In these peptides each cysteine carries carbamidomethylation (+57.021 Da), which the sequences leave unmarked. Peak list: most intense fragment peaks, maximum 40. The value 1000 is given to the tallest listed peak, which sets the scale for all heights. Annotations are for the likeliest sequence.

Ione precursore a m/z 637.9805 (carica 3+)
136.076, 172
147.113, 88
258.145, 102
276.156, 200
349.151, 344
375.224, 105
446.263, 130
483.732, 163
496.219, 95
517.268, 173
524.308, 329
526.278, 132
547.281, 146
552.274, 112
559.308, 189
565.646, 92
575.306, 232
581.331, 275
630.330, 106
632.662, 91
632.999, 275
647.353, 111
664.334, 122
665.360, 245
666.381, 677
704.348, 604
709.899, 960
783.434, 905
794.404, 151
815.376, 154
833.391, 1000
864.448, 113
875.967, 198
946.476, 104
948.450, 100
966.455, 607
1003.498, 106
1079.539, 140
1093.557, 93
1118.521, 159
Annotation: 147.113 = y1 +K; 276.156 = y2 +E; 375.224 = y3 +V; 446.263 = y4 +A; 575.306 = y5 +E; 704.348 = y6 +E; 833.391 = y7 +E; 946.476 = y8 +L; 1003.498 = y9 +G; 1118.521 = y10 +D; 552.274 = b5; 665.360 = b6 +L; 794.404 = b7 +E; 966.455 = b9 +DG; 483.732 = b9++; 1079.539 = b10 +L; 258.145 = y2-H2O; 815.376 = y7-H2O; 647.353 = b6-H2O; 948.450 = b9-H2O
Plausible peptides:
- IHEATLEDGLEEEAVEK (99%)
PTMs: none
Molecular formula: C81H130N20O33
Explained intensity: 46%
Protein match: Zinc phosphodiesterase ELAC protein 2 (ELAC2, Q9BQ52)

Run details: The material is from Homo sapiens. The fragmentation method was HCD.